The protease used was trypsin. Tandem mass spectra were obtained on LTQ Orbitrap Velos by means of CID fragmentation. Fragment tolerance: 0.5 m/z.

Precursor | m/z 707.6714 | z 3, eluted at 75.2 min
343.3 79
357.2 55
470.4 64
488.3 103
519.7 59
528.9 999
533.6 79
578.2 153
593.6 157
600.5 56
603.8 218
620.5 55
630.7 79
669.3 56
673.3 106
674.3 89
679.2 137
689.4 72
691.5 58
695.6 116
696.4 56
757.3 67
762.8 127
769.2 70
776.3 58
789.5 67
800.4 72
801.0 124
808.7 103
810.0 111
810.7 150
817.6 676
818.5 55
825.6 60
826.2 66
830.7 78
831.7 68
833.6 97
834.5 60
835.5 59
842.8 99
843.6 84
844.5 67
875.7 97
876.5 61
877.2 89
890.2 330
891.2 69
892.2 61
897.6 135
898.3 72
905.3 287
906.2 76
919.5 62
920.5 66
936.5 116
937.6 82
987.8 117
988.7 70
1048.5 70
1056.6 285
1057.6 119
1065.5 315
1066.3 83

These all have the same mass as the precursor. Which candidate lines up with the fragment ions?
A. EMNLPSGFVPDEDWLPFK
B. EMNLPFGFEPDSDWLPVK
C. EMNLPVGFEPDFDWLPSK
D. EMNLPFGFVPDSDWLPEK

EMNLPFGFEPDSDWLPVK, labeled B. Matched fragment ions of the b and y series: 5 for A, 13 for B, 5 for C and 7 for D.

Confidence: high, 99%
Interpreted peaks: y3 = 343.3 | b3-H2O = 357.2 | b4 = 488.3 | y9++ = 528.9 | y10++ = 593.6 | y12++ = 695.6 | y6 = 757.3 | y13++ = 769.2 | b7 = 789.5 | y14-H2O++ = 808.7 | y14++ = 817.6 | b14++ = 833.6 | b15++ = 890.2 | b8-NH3 = 919.5 | b8 = 936.5 | b8 isotope = 937.6 | y17-H2O++ or b17++ = 987.8 | y9 = 1056.6 | y9 isotope = 1057.6 | b9 = 1065.5 | b9 isotope = 1066.3